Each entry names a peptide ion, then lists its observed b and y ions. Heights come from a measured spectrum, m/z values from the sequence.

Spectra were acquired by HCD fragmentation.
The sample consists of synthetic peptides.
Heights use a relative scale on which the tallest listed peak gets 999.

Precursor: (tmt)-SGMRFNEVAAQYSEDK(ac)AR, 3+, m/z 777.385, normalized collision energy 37
[175.12,599] y1
[246.16,110] y2
[317.20,160] b1
[331.19,120] b4^2+
[374.22,80] b2
[416.26,999] y3
[461.74,70] b6^2+
[505.26,130] b3
[526.26,529] b7^2+
[531.29,300] y4
[575.80,260] b8^2+
[611.32,450] b9^2+
[646.83,270] b10^2+
[660.33,100] y5
[710.86,480] b11^2+
[747.36,390] y6
[792.40,190] b12^2+
[835.91,60] b13^2+
[910.43,350] y7
[922.48,20] b6
[957.95,190] b15^2+
[1038.49,140] y8
[1051.52,160] b7
[1078.52,60] b17^2+
[1109.52,170] y9
[1150.59,50] b8
[1180.56,210] y10
[1221.62,50] b9
[1279.63,100] y11
[1292.66,50] b10
[1408.67,30] y12
[1420.72,30] b11
[1670.82,20] b13

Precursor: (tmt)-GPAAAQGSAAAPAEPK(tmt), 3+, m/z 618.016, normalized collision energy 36
[237.17,30] y2^2+
[376.28,130] y1
[385.73,170] y5^2+
[455.28,60] b3
[473.33,999] y2
[526.32,420] b4
[597.36,320] b5
[602.37,130] y3
[673.41,110] y4
[725.41,150] b6
[770.46,689] y5
[782.44,60] b7
[783.43,20] y15^2+
[841.50,70] y6
[869.47,50] b8
[912.54,40] y7
[940.50,70] b9
[1011.54,110] b10
[1082.58,100] b11

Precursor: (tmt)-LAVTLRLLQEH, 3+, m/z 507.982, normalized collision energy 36
[156.08,999] y1
[285.12,80] y2
[343.25,80] b1
[413.18,20] y3
[414.29,120] b2
[442.30,160] b6^2+
[498.84,90] b7^2+
[513.36,110] b3
[526.26,30] y4
[555.38,230] b8^2+
[590.35,20] y10^2+
[614.41,110] b4
[619.41,440] b9^2+
[639.35,30] y5
[683.93,829] b10^2+
[727.49,20] b5
[1009.58,10] y8
[1179.68,20] y10

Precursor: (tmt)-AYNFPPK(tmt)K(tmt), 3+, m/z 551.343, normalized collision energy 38
[301.21,380] b1
[376.28,410] y1
[415.80,110] y3^2+
[464.27,110] b2
[464.32,999] y4^2+
[537.86,200] y5^2+
[578.31,559] b3
[594.88,110] y6^2+
[638.88,60] b7^2+
[676.41,220] y7^2+
[725.38,350] b4
[733.53,50] y2
[822.43,20] b5
[830.59,190] y3
[927.64,340] y4
[1074.71,30] y5

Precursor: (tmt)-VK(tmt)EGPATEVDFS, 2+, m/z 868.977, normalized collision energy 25
[253.12,30] y2
[329.24,30] b1
[520.83,60] b6^2+
[571.35,60] b7^2+
[635.87,340] b8^2+
[685.41,320] b9^2+
[742.92,999] b10^2+
[815.54,70] b3
[816.46,330] b11^2+
[872.56,30] b4
[922.42,20] y9
[1040.65,20] b6
[1270.74,10] b8

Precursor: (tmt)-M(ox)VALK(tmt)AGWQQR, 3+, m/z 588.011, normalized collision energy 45
[175.12,999] y1
[303.18,180] y2
[309.16,70] y4^2+
[377.21,130] b1
[431.24,130] y3
[476.27,70] b2
[509.33,50] b5^2+
[544.85,20] b6^2+
[547.31,70] b3
[551.82,130] y7^2+
[573.36,70] b7^2+
[608.36,140] y8^2+
[617.32,110] y4
[643.88,270] y9^2+
[660.40,20] b4
[666.40,20] b8^2+
[674.34,350] y5
[693.41,240] y10^2+
[745.37,539] y6
[1102.63,130] y7
[1215.72,90] y8
[1286.75,90] y9

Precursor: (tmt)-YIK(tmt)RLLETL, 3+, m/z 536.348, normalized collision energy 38
[132.10,849] y1
[233.15,999] y2
[393.23,649] b1
[432.29,799] b3^2+
[506.32,200] b2
[510.34,250] b4^2+
[551.36,200] y7^2+
[607.91,400] y8^2+
[623.43,150] b6^2+
[687.95,400] b7^2+
[738.47,200] b8^2+

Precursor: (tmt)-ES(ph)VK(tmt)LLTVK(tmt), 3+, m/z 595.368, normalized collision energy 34
[359.21,400] b1
[376.28,559] y1
[475.34,320] y2
[491.77,539] b4^2+
[526.21,190] b2
[548.31,450] b5^2+
[576.39,779] y3
[580.41,619] y6^2+
[604.86,370] b6^2+
[629.95,999] y7^2+
[689.48,410] y4
[704.91,40] b8^2+
[713.45,90] y8^2+
[802.56,250] y5

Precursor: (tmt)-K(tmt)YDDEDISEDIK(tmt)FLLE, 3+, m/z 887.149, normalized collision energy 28
[148.06,32] y1
[261.14,129] y2
[433.26,451] b3^2+
[490.78,548] b4^2+
[521.30,64] y4
[555.30,97] b5^2+
[612.81,999] b6^2+
[669.35,451] b7^2+
[712.87,226] b8^2+
[777.39,258] b9^2+
[834.90,773] b10^2+
[878.55,354] y5
[891.45,322] b11^2+
[991.64,226] y6
[1070.07,193] b12^2+
[1106.67,193] y7
[1143.61,129] b13^2+
[1200.15,161] b14^2+
[1322.74,129] y9
[1435.82,97] y10
[1679.89,64] y12

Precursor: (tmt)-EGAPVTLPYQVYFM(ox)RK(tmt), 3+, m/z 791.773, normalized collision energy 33
[359.21,375] b1
[376.28,375] y1
[416.23,250] b2
[487.27,999] b3
[683.39,250] b5
[738.90,250] y9^2+
[784.44,500] b6
[897.52,500] b7
[944.02,250] y13^2+

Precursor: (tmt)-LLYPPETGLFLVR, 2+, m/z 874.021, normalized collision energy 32
[175.12,151] y1
[343.25,575] b1
[456.34,848] b2
[564.82,121] y10^2+
[619.40,999] b3
[805.49,121] y7
[942.55,30] b6
[1031.59,121] y9
[1100.62,30] b8
[1128.64,939] y10
[1213.70,30] b9
[1291.70,242] y11
[1404.79,212] y12

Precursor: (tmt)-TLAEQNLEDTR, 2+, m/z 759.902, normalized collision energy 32
[175.12,87] y1
[276.17,999] y2
[331.22,130] b1
[391.19,65] y3
[444.30,109] b2
[515.34,109] b3
[644.38,130] b4
[747.36,22] y6
[772.44,87] b5
[875.42,65] y7
[886.48,87] b6
[999.57,43] b7
[1004.46,43] y8
[1075.50,87] y9
[1128.61,65] b8
[1188.59,87] y10
[1243.64,326] b9
[1344.68,22] b10